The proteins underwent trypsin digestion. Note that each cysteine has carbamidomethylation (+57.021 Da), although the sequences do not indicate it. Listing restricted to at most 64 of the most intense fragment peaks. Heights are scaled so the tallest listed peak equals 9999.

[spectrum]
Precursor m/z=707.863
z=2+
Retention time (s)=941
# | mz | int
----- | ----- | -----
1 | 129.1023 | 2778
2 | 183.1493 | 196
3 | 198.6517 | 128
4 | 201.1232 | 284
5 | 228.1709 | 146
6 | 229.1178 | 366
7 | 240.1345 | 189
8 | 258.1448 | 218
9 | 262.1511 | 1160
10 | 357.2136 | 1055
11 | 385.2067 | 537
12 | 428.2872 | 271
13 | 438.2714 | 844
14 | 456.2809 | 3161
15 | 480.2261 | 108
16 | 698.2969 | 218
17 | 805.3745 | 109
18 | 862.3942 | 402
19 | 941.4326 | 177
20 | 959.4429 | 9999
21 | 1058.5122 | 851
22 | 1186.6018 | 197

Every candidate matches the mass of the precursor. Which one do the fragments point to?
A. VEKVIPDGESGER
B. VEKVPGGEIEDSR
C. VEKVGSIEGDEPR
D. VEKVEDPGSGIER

Candidate B. Series b and y, matched ions: 7 for A, 10 for B, 7 for C and 7 for D.

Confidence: 99%
Fragment assignments: 201.12: a2; 228.17: internal KV; 229.12: b2; 240.13: internal EK-H2O; 258.14: internal EK; 262.15: y2; 357.21: b3; 428.29: a4; 438.27: b4-H2O; 456.28: b4; 480.23: y9^2; 805.37: y7; 862.39: y8; 941.43: y9-H2O; 959.44: y9; 1058.51: y10; 1186.60: y11